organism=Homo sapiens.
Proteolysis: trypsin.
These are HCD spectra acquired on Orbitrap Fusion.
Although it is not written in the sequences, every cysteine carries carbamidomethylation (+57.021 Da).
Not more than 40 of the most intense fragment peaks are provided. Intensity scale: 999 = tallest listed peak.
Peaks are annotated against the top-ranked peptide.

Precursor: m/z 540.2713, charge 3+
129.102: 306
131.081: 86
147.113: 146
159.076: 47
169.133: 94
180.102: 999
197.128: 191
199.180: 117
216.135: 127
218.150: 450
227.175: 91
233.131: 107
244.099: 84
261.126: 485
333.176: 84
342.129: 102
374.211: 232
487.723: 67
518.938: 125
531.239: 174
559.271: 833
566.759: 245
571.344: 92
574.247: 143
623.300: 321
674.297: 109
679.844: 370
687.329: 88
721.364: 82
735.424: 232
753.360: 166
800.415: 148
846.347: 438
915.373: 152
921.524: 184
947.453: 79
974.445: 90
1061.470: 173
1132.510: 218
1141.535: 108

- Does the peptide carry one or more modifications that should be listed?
  Yes; oxidation on M2.

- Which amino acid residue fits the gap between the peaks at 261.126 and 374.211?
  The spacing of 113.085 matches leucine or isoleucine (L/I), whose residue mass is 113.084.

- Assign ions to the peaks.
  147.113 y1
218.150 y2
333.176 y3
559.271 y5
674.297 y6
846.347 y8
974.445 y9
487.723 y9^2
1061.470 y10
531.239 y10^2
1132.510 y11
566.759 y11^2
623.300 y12^2
679.844 y13^2
753.360 y14^2
261.126 b2
374.211 b3
129.102 y1-18
721.364 y14-64^2
197.128 b2-64
233.131 a2
518.938 precursor-64^3
131.081 int(AS-28)
159.076 int(AS)
199.180 int(LL-28)
216.135 int(SK)
227.175 int(LL)
342.129 int(DPE)

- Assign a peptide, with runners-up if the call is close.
  LM[Oxidation]LLASKGDDPEDAK [99%]

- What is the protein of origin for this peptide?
  Probable ATP-dependent RNA helicase DDX60-like (DDX60L, Q5H9U9), residues 1356 to 1370 (shared; other genes: 1).

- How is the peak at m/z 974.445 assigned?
  m/z 974.445 corresponds to y9, i.e. the last 9 residues (KGDDPEDAK), charge 1+.